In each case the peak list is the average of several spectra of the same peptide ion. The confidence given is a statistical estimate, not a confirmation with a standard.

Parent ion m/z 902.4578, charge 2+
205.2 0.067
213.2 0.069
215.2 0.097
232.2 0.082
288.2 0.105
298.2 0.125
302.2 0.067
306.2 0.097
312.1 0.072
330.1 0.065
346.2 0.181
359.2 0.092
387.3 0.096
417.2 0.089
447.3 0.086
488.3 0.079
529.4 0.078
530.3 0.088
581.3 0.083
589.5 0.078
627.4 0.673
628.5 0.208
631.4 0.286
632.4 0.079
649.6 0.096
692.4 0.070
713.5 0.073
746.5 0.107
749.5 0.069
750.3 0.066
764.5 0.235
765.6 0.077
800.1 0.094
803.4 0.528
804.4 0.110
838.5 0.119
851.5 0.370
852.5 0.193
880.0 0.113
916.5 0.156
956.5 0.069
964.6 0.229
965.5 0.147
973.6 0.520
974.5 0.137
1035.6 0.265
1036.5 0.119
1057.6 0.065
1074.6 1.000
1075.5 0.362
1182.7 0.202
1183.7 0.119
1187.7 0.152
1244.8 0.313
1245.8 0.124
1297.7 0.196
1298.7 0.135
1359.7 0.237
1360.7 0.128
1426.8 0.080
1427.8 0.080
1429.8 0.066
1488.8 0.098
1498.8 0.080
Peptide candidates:
- ITTEDGITGLGDATLNGR, secure, 99%
Elemental formula: C74H126N22O30
Calculated monoisotopic mass: 1802.9010 Da
Backbone bonds with an ion: 13 of 17
From protein: Starvation-sensing protein RspA (rspA, P38104)
Protein positions: 22-39
Order not fixed by the main ion series: I1-T2, A13-L15, G17-R18
Peak identities: 232.2 is y_2; 346.2 is y_3; 631.4 is y_6; 746.5 is y_7; 803.4 is y_8; 916.5 is y_9; 973.6 is y_10; 1074.6 is y_11; 1187.7 is y_12; 1244.8 is y_13; 1359.7 is y_14; 1488.8 is y_15; 215.2 is b_2; 956.5 is y_10-NH3; 1057.6 is y_11-NH3; 298.2 is b_3-H2O; 288.2 is a_3; 417.2 is a_4; 589.5 is a_6; 632.4 is y_6 isotope; 804.4 is y_8 isotope; 974.5 is y_10 isotope; 1075.5 is y_11 isotope; 1245.8 is y_13 isotope; 1360.7 is y_14 isotope

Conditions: Organism: Escherichia coli. Fragmentation technique: HCD. Low-resolution MS/MS; allow 0.5 m/z on fragment masses.